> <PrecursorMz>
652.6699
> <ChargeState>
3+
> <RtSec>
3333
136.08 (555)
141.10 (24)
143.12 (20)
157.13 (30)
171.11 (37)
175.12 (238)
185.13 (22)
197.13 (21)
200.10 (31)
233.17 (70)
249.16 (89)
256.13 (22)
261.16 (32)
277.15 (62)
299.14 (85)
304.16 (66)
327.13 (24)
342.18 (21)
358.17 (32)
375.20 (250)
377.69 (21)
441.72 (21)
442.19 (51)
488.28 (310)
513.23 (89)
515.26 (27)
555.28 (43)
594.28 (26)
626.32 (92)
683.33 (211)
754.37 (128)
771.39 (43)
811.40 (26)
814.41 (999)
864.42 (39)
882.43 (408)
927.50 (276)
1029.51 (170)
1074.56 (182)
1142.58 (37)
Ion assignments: 175.12 is y1, 304.16 is y2, 375.20 is y3, 488.28 is y4, 814.41 is y6, 927.50 is y7, 1074.56 is y8, 256.13 is b3, 513.23 is b6, 626.32 is b7, 683.33 is b8, 754.37 is b9, 882.43 is b10, 1029.51 is b11, 1142.58 is b12, 358.17 is y3-NH3, 864.42 is b10-H2O, 141.10 is a2, 143.12 is int. LG-CO, 157.13 is int. LA-CO, 171.11 is int. LG, 185.13 is int. LA, 200.10 is int. AQ, 233.17 is int. FL-CO, 249.16 is int. LY-CO, 261.16 is int. FL, 277.15 is int. LY, 555.28 is int. PSAGEL, 136.08 is immonium Y
ID: APSAGELGAQFLYYLAER
How sure: 98%
Mods: none
Molecular formula: C90H134N22O27
Calculated mass: 1954.9789 Da
Intensity explained: 93%
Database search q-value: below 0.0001
Measured neutral mass: 1954.988 Da
Residues the ladder does not order: A1-S3, A4-E6

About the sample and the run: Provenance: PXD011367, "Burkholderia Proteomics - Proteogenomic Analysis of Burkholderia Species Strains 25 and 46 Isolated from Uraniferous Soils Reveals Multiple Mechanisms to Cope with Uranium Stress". Derived from Burkholderia sp. H5.7(2011). The sample: strain: SRS-46; genome: SAMN08567954; material: cells; treatment: untreated (no uranium); dose: 0 µM uranium; time: 1 day; medium: 4 M medium with 0.04% yeast extract. Digestion protease: trypsin. Spectrometer: Q Exactive.